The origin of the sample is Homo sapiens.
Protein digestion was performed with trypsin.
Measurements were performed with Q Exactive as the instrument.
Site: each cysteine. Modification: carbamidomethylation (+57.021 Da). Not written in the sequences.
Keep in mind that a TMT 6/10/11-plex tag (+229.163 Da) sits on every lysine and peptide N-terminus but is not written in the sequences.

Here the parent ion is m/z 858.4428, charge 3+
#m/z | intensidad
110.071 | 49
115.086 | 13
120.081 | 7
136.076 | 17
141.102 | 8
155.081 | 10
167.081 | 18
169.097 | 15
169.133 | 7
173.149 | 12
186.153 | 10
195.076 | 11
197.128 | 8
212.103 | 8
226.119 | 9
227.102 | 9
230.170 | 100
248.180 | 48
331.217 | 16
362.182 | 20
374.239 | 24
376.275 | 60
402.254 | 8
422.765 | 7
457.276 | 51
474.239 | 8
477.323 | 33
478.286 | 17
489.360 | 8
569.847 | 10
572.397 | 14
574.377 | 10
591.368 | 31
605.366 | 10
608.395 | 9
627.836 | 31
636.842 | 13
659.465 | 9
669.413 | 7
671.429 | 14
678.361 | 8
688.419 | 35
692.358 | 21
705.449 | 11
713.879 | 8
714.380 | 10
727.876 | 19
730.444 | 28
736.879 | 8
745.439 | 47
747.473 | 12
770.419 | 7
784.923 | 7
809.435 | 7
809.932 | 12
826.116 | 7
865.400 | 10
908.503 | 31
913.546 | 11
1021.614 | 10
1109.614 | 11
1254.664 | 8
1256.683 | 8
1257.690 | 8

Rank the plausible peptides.
TFLRPS[Phospho]PEDEAIYGPNTK
How sure: confident, 99%

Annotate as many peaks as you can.
376.28: y1; 477.32: y2; 688.42: y4; 745.44: y5; 908.50: y6; 865.40: y13 2+; 331.22: b1; 478.29: b2; 591.37: b3; 747.47: b4; 374.24: b4 2+; 422.77: b5 2+; 730.44: b4-NH3; 913.55: b6-H3PO4; 457.28: b6-H3PO4 2+; 1254.66: b9-H3PO4; 627.84: b9-H3PO4 2+; 692.36: b10-H3PO4 2+; 727.88: b11-H3PO4 2+; 155.08: int. GP; 212.10: int. PN; 227.10: int. PE; 120.08: F immonium; 136.08: Y immonium; 230.17: whole tag